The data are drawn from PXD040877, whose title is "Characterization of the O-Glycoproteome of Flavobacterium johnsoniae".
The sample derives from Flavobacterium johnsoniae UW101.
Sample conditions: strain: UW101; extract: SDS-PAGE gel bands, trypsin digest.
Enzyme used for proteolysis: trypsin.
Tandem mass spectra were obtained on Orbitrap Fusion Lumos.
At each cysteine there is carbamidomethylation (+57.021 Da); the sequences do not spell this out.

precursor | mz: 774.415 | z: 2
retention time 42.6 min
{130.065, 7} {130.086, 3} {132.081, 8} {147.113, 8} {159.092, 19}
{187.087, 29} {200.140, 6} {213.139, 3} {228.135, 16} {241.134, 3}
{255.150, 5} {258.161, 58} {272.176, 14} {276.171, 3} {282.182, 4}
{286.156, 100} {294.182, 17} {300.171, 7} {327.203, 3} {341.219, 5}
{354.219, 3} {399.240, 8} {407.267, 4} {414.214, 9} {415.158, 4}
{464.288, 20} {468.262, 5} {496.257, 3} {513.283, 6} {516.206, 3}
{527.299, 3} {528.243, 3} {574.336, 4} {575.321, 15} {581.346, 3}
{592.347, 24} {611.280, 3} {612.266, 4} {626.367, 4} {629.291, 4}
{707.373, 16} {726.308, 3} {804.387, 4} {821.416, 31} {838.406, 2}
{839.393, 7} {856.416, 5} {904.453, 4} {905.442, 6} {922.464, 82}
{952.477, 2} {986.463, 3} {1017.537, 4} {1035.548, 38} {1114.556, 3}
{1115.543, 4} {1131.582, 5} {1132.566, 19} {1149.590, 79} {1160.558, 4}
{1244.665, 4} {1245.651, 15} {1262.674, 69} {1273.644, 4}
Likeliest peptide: VWLNLTNDQGLFK, 99%
Formula: C72H110N18O20 | Calculated monoisotopic mass: 1546.8144 Da | Bonds covered: 11 of 12 | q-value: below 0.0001 | Protein's organism: Flavobacterium johnsoniae | Observed mass: 1546.815 Da
Peaks accounted for: 130.086: y1-NH3, 147.113: y1, 159.092: imm W, 200.140: internal-LN-CO, 228.135: internal-LN, 258.161: a2, 272.176: internal-WL-CO, 276.171: y2-H2O, 286.156: b2, 294.182: y2, 300.171: internal-WL, 341.219: internal-LNL, 399.240: b3, 407.267: y3, 414.214: internal-WLN, 415.158: internal-NDQG, 464.288: y4, 496.257: b4-NH3, 513.283: b4, 527.299: internal-WLNL, 575.321: y5-NH3, 592.347: y5, 626.367: b5, 707.373: y6, 804.387: y7-NH3, 821.416: y7, 904.453: y8-H2O, 905.442: y8-NH3, 922.464: y8, 1017.537: y9-H2O, 1035.548: y9, 1131.582: y10-H2O, 1132.566: y10-NH3, 1149.590: y10, 1244.665: y11-H2O, 1245.651: y11-NH3, 1262.674: y11